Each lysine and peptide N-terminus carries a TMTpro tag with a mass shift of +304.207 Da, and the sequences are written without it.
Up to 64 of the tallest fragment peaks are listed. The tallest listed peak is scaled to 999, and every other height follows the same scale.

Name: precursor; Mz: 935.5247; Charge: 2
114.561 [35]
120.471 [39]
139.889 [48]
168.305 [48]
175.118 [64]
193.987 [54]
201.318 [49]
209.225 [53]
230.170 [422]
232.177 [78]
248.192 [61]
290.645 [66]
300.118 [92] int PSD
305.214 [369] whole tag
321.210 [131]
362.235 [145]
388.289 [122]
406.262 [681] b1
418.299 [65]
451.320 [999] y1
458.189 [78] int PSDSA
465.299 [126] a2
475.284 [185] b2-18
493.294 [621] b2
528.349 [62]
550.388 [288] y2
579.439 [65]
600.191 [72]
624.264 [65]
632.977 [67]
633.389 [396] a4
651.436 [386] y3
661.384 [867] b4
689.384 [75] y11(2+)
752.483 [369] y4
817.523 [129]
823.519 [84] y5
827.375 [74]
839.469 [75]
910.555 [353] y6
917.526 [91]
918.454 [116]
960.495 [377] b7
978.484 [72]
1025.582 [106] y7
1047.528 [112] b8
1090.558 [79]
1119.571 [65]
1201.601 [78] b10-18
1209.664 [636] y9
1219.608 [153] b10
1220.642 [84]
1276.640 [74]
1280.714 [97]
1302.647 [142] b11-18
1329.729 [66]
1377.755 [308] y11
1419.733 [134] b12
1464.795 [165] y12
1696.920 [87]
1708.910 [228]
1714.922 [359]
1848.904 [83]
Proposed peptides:
- TSPAPSDSATTVK, probability 99%
Formula: C68[13C]14H138N16[15N]4O28 | Intensity explained: 70% | Bonds covered: 10 of 12 | From protein: Cytospin-B (Specc1, Q5SXY1) | Residues: 809-821 | Protein's organism: Mus musculus | Neutral mass: 1869.035 Da | Residues the ladder does not order: P3-A4, P5-S6

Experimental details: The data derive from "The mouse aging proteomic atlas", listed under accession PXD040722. The sample was prepared from Mus musculus. Experimental condition: strain: C57BL/6J; genotype: wild type; mixed in run: ages 6, 15, 24 and 30 months. Digestion protease: trypsin. MS/MS acquired on Orbitrap Fusion Lumos.